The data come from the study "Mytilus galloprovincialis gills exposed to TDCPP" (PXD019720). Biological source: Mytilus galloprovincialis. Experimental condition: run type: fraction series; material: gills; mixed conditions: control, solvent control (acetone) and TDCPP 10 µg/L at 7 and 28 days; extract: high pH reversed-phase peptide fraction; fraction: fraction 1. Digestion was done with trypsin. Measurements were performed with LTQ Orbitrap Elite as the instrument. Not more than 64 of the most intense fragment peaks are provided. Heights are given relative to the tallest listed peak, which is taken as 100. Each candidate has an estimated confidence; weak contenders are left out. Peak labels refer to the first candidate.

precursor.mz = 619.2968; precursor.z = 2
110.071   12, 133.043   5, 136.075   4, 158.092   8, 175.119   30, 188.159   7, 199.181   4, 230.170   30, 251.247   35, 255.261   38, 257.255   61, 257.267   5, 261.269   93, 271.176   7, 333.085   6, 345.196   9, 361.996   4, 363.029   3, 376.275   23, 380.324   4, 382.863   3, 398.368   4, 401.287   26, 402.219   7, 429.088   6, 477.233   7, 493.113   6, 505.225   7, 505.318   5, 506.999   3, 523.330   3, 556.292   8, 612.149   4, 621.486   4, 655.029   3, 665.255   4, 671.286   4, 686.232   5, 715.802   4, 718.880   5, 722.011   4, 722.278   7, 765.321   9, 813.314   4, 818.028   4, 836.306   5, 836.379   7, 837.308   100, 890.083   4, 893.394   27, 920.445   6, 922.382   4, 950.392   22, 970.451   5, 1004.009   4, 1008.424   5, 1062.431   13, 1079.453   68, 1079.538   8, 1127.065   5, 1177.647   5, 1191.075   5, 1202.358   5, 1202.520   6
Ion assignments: 175.119 [y1]; 401.287 [y3]; 893.394 [y7]; 345.196 [b1]; 505.225 [b2]; 665.255 [b3]; 722.278 [b4]; 837.308 [b5]; 950.392 [b6]; 158.092 [y1-NH3]; 271.176 [y2-NH3]; 477.233 [a2]; 333.085 [internal-C[+57.0215]GD]; 493.113 [internal-C[+57.0215]C[+57.0215]GD]; 133.043 [C(cam) immonium]; 230.170 [cleaved tag]
Putative IDs:
1) [+229.1629]-DC[+57.0215]C[+57.0215]GDLIR - 99%
Mods: a TMT 6/10/11-plex tag on the N-terminus, carbamidomethylation on C2 and carbamidomethylation on C3; Molecular formula: C46[13C]4H85N14[15N]O17S2; Monoisotopic mass: 1236.5794 Da; Error: -0.3 ppm; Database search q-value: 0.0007; Neutral mass: 1236.579 Da